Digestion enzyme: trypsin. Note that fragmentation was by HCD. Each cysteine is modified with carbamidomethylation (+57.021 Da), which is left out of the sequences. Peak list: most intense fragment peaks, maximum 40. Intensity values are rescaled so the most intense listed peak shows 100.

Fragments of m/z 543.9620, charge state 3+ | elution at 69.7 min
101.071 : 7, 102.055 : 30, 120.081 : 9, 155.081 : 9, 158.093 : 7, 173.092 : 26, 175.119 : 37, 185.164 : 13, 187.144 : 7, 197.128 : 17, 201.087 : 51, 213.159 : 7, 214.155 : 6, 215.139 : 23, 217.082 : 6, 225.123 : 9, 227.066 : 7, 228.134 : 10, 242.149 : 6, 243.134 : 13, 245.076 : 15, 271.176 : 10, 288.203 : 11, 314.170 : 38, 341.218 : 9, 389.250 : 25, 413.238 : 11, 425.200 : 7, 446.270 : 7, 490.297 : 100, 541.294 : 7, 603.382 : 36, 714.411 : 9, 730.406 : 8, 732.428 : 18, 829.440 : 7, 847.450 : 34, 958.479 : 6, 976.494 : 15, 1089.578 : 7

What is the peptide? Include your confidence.
AELVQLEDEITTLR [99%]

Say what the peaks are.
y1 175.119
y2 288.203
y3 389.250
y4 490.297
y5 603.382
y6 732.428
y7 847.450
y8 976.494
y9 1089.578
b2 201.087
b3 314.170
b4 413.238
b5 541.294
y1-NH3 158.093
y2-NH3 271.176
y6-H2O 714.411
y7-H2O 829.440
y8-H2O 958.479
a2 173.092
int LV-CO 185.164
int IT-CO 187.144
int IT-H2O 197.128
int LV 213.159
int QL-CO 214.155
int IT 215.139
int ED-CO 217.082
int EL-H2O 225.123
int ED-H2O 227.066
int VQ 228.134
int QL 242.149
int EL 243.134
int ED 245.076
int LVQ 341.218
imm. Q 101.071
imm. E 102.055